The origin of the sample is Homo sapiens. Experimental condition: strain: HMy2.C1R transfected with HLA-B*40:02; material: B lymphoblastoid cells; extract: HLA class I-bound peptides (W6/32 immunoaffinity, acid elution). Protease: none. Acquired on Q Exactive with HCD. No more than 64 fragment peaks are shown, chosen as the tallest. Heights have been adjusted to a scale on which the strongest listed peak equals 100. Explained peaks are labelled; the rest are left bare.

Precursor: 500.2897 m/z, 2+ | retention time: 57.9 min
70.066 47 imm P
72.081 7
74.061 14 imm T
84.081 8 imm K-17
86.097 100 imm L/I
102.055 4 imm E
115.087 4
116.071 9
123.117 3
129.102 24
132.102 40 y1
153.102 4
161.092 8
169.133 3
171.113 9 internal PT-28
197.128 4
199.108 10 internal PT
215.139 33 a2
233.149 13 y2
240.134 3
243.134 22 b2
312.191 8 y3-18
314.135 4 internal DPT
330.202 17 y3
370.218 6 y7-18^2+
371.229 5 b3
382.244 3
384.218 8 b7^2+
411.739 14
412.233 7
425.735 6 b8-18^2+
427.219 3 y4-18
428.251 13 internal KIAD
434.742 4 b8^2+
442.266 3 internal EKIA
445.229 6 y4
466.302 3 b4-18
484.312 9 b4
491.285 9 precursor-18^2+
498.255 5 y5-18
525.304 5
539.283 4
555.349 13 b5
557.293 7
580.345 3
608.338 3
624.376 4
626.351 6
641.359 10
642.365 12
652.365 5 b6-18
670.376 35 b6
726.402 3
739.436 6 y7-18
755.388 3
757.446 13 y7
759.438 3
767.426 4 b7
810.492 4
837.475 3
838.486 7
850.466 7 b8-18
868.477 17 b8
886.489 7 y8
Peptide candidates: {"LEKIADPTL": "near certain"}
PTMs: none
Bond coverage: 8 of 8
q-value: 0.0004
Measured neutral mass: 998.565 Da
Residues the ladder does not order: none